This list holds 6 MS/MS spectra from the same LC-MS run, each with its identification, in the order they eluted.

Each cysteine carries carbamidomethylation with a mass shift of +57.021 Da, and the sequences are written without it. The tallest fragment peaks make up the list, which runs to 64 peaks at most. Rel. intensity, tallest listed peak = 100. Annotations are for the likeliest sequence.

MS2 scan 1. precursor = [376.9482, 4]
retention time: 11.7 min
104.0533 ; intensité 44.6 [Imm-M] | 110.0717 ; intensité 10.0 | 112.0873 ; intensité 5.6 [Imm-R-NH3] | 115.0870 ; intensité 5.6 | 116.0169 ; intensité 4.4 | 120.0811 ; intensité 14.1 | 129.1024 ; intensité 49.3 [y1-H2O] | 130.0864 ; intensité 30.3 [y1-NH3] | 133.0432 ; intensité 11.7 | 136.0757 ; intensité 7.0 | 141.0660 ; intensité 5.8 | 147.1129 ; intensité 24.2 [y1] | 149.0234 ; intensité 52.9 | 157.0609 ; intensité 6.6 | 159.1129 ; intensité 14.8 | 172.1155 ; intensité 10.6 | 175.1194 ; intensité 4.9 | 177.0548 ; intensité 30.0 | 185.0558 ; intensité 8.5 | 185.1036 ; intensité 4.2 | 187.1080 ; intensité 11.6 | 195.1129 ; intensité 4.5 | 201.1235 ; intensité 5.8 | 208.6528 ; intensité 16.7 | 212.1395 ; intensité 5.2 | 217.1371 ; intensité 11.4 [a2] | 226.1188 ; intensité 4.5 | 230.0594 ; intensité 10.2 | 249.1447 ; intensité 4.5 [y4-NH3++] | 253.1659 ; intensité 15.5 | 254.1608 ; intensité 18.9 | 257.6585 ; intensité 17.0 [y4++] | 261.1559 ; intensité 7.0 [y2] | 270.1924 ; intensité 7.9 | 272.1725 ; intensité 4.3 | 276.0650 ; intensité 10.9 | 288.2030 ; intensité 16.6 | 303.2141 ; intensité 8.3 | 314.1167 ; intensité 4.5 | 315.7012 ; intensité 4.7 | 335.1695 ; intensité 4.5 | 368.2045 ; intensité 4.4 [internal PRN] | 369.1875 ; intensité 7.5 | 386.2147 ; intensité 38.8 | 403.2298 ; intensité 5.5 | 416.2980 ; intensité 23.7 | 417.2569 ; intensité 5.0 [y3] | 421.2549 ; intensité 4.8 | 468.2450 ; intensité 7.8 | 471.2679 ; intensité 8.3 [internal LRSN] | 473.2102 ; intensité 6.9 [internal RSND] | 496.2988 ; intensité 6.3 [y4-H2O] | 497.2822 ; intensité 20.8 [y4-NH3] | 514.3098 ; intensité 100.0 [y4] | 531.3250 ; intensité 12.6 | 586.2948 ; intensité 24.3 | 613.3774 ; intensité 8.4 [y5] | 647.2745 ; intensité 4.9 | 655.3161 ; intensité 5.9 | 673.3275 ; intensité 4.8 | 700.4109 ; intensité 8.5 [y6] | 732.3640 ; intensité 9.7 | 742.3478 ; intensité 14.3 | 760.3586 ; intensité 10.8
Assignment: MLRSNDSSVPRNK picked at isotope +1 (secure)

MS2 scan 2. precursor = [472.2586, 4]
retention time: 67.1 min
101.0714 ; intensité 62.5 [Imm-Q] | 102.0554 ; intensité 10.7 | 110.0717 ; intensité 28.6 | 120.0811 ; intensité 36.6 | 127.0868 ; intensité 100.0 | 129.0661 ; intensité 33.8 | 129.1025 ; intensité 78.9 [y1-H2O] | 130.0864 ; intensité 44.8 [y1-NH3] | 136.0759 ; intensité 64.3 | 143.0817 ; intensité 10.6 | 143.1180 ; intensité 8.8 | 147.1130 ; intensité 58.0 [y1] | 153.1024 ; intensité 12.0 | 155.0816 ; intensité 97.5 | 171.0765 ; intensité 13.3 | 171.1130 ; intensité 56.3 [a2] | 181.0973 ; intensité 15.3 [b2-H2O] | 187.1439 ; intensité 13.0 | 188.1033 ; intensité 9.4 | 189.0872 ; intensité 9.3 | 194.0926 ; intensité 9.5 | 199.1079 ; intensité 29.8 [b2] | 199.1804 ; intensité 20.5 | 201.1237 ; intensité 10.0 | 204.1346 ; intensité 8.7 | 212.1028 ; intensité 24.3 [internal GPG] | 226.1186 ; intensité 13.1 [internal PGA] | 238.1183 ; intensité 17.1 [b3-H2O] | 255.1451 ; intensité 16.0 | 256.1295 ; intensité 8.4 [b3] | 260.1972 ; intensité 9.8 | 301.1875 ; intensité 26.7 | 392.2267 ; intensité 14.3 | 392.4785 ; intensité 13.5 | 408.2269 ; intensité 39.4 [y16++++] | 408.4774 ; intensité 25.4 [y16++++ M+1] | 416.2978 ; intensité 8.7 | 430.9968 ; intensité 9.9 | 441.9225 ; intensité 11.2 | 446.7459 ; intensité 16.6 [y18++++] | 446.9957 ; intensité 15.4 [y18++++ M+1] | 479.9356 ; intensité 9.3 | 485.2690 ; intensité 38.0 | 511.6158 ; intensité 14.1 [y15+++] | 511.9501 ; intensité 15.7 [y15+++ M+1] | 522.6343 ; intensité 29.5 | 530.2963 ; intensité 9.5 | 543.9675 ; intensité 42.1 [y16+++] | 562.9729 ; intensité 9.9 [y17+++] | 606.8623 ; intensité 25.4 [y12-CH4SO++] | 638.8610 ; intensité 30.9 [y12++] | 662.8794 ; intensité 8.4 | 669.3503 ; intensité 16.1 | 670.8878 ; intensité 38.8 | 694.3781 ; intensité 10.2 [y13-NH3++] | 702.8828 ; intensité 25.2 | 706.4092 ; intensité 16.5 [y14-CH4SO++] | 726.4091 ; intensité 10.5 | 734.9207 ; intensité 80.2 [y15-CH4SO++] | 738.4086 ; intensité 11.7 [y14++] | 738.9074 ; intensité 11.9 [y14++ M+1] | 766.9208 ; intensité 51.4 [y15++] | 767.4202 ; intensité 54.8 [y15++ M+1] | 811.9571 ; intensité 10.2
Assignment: TPGPGAQSALRALARSGM(ox)K picked at isotope +1 (probable)

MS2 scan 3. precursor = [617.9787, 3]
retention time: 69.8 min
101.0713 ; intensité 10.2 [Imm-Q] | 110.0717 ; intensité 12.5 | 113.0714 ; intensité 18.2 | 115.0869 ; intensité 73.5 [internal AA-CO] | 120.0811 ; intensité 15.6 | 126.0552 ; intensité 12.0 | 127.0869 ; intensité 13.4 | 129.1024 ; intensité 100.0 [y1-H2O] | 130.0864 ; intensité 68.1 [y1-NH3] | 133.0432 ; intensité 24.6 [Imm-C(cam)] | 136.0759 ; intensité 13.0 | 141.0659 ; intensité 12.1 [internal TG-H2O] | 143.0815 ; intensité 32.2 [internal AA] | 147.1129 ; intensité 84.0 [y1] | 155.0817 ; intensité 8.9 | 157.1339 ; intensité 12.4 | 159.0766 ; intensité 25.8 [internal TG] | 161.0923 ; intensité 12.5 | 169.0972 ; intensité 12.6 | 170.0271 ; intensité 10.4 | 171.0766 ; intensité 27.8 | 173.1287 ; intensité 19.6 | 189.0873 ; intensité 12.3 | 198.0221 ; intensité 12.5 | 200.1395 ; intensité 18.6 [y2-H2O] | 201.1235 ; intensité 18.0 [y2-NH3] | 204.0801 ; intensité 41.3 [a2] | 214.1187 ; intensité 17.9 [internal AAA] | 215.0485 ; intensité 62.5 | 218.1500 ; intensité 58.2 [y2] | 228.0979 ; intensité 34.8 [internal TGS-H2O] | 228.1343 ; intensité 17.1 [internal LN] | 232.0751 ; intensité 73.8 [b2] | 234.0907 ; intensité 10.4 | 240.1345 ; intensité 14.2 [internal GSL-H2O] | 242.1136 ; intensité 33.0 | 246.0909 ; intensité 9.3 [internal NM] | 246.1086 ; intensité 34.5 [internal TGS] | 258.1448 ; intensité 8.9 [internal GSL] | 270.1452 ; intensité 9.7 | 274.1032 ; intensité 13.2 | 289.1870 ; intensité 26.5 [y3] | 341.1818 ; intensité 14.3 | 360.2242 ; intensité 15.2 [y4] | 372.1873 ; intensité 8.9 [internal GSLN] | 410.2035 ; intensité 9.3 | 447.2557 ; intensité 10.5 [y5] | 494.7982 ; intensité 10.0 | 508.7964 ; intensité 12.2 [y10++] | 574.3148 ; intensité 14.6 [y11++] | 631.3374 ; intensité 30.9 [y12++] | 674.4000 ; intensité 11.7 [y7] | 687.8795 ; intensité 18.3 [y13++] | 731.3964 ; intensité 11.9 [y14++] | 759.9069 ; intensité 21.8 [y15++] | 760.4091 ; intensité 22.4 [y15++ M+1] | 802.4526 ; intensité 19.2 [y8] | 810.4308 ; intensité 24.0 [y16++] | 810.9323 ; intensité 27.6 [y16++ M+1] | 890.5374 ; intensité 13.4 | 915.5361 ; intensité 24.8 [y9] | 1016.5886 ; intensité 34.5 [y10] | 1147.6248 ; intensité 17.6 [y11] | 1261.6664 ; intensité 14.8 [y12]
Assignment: ACTGSLNMTLQRASAAAK picked at isotope +1 (secure)

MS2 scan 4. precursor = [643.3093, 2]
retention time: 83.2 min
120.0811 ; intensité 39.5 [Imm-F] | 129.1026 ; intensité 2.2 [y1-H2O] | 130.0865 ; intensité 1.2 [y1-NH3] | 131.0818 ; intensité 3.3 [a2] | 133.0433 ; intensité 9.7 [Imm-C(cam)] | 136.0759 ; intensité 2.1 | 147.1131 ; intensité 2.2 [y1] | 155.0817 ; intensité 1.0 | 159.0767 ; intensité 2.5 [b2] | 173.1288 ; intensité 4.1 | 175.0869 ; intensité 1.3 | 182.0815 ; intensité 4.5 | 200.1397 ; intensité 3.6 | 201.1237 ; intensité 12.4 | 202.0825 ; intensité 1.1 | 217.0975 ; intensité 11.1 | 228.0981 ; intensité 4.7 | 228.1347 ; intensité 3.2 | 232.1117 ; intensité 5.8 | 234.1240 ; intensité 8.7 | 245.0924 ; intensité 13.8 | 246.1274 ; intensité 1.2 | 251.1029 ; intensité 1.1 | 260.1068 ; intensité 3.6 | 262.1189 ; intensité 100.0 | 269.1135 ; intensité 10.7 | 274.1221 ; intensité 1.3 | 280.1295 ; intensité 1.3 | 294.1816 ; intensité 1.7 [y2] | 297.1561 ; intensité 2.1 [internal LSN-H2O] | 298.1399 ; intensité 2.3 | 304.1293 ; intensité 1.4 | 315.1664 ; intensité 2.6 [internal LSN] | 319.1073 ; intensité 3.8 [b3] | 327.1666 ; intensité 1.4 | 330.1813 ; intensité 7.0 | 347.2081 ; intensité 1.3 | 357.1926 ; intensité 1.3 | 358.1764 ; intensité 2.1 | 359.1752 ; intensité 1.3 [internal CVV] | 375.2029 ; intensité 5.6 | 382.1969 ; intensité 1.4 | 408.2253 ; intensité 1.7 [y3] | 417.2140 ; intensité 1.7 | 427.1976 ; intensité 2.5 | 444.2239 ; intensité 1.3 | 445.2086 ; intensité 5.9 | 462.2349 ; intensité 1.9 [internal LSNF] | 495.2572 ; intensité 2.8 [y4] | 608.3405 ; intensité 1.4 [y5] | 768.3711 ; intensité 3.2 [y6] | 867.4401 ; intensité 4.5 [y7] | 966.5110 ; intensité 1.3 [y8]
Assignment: SACVVCLSNFK picked at isotope +1 (secure)

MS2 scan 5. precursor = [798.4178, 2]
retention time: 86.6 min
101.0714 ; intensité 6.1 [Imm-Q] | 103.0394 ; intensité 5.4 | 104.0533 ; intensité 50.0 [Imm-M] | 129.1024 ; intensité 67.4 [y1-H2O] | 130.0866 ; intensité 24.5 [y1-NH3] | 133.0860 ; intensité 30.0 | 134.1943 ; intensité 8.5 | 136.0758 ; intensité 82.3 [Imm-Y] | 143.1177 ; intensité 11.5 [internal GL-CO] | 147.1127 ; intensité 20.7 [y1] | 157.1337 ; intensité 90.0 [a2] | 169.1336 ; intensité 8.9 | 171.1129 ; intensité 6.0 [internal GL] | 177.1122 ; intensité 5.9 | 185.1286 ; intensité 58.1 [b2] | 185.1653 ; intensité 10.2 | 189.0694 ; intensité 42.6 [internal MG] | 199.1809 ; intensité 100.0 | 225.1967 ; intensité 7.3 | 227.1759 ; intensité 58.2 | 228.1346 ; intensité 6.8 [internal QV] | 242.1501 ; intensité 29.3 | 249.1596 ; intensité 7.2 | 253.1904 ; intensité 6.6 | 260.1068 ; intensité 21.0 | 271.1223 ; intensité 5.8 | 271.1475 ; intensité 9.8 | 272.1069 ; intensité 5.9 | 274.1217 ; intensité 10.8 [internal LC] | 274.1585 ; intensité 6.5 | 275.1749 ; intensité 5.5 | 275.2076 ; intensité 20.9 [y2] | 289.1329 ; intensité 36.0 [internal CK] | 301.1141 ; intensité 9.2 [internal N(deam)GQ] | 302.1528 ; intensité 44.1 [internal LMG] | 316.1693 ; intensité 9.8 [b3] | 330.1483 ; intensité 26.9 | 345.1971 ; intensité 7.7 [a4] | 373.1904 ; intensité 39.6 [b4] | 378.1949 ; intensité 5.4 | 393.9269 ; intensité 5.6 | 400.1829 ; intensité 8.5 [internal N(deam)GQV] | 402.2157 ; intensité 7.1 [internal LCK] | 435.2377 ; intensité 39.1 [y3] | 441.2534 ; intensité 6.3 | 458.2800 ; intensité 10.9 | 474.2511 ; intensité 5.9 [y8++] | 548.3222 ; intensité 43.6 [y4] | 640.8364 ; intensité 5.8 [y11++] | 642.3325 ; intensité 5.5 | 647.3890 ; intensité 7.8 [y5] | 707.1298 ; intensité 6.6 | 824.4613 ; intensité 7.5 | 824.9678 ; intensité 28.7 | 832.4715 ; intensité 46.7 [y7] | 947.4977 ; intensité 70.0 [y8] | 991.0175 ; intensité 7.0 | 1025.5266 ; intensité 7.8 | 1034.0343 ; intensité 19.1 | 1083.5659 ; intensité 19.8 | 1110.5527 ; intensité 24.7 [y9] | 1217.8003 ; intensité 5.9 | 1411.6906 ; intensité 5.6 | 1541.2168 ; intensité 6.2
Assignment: ALMGLYN(deam)GQVLCKK (secure)

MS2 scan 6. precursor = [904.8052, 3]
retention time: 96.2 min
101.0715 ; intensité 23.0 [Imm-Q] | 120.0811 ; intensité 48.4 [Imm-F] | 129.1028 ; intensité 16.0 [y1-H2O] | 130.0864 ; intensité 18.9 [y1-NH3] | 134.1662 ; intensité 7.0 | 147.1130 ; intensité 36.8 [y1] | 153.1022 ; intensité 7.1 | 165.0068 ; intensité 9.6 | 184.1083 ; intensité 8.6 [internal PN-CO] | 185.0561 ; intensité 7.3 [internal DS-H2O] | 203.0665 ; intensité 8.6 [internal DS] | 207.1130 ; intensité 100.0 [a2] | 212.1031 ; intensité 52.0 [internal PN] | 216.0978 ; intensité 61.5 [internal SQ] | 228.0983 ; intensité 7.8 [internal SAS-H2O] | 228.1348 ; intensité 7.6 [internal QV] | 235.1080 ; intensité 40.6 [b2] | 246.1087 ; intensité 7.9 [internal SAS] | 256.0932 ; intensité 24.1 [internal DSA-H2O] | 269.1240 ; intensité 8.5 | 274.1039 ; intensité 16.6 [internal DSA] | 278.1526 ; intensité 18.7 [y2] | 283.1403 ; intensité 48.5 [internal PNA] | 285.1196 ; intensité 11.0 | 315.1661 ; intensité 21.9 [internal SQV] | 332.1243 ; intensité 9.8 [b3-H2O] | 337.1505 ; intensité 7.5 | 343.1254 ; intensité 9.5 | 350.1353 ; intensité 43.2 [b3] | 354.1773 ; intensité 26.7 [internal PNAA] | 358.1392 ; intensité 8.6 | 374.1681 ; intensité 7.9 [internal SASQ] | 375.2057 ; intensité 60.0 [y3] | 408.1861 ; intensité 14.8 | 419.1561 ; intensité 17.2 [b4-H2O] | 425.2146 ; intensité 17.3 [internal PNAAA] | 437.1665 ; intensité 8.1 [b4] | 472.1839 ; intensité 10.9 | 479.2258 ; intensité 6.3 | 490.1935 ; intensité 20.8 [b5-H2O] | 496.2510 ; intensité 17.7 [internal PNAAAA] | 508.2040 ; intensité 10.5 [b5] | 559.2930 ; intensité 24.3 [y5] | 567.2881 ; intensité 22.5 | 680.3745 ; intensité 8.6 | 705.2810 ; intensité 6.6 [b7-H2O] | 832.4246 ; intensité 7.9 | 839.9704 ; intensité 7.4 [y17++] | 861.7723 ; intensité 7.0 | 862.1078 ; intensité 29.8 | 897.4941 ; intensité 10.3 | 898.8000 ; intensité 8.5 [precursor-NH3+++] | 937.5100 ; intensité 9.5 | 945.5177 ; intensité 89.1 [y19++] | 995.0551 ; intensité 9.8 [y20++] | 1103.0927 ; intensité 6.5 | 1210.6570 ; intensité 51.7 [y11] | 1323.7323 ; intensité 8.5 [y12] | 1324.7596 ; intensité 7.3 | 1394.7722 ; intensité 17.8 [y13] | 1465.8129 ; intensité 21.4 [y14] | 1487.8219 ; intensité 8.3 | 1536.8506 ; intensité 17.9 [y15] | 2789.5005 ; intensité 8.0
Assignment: SFDSASQVPNAAAAAIPRTPLSPSPMK picked at isotope +1 (probable)

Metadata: Sampled organism(s): Mus musculus. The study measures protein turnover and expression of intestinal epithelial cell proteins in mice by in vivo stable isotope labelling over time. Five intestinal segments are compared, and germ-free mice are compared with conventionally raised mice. Conditions of this sample: fraction: SAX fraction pH 11. The protein sample was treated with trypsin for digestion. Fragmentation type: HCD.